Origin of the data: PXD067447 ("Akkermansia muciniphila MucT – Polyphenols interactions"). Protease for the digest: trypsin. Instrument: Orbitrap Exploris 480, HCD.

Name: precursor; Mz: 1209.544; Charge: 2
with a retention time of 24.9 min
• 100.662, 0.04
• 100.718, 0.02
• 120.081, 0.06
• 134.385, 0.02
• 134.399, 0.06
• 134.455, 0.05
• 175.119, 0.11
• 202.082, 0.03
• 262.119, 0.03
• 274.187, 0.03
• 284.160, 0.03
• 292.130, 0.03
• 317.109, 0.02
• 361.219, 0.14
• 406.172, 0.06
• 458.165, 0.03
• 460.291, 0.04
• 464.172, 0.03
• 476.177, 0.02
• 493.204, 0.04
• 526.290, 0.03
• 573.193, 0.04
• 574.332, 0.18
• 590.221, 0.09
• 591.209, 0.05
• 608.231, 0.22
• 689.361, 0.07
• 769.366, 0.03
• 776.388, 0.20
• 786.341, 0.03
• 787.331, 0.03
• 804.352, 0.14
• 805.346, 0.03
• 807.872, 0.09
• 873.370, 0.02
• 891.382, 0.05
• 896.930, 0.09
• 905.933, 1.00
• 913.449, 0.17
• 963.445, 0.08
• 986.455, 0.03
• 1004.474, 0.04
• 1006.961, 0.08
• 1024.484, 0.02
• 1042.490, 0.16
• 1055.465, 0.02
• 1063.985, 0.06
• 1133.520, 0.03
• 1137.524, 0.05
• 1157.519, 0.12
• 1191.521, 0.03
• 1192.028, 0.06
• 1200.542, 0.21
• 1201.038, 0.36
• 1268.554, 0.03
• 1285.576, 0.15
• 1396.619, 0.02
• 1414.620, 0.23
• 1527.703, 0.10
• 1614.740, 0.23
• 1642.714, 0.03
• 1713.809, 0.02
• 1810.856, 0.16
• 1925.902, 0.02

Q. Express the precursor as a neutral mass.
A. 2417.073 Da. Working: subtract the proton mass 1.00728 from the m/z, then multiply by 2.

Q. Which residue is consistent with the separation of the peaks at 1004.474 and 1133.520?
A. Gap 129.046: glutamate (E), residue mass 129.043.

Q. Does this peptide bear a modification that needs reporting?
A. No, none to report.

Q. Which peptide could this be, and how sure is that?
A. SGFNSDPVSLEQDEHSDNVSVR (confidence 0.99)

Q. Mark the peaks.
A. Imm-F at 120.081 | y1 at 175.119 | int(NS) at 202.082 | int(FN) at 262.119 | y2 at 274.187 | int(PVS) at 284.160 | b3 at 292.130 | int(NSD) at 317.109 | y3 at 361.219 | b4 at 406.172 | y4 at 460.291 | b5-NH3 at 476.177 | b5 at 493.204 | int(PVSLE) at 526.290 | y5 at 574.332 | b6-H2O at 590.221 | b6-NH3 at 591.209 | b6 at 608.231 | y6 at 689.361 | y7 at 776.388 | b8-H2O at 786.341 | b8-NH3 at 787.331 | b8 at 804.352 | y14++ at 807.872 | b9-H2O at 873.370 | b9 at 891.382 | y16-H2O++ at 896.930 | y16++ at 905.933 | y8 at 913.449 | y17++ at 963.445 | b10-H2O at 986.455 | b10 at 1004.474 | y18++ at 1006.961 | y9-H2O at 1024.484 | y9 at 1042.490 | y19-NH3++ at 1055.465 | y19++ at 1063.985 | b11 at 1133.520 | y20++ at 1137.524 | y10 at 1157.519 | precursor-H2O++ at 1200.542 | precursor-NH3++ at 1201.038 | y11-NH3 at 1268.554 | y11 at 1285.576 | y12-H2O at 1396.619 | y12 at 1414.620 | y13 at 1527.703 | y14 at 1614.740 | y15 at 1713.809 | y16 at 1810.856

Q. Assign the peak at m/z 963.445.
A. That's y17++ at m/z 963.445, in other words the last 17 residues (DPVSLEQDEHSDNVSVR), charge 2+.

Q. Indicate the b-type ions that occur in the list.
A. b3, b4, b5, b6, b8, b9, b10 and b11.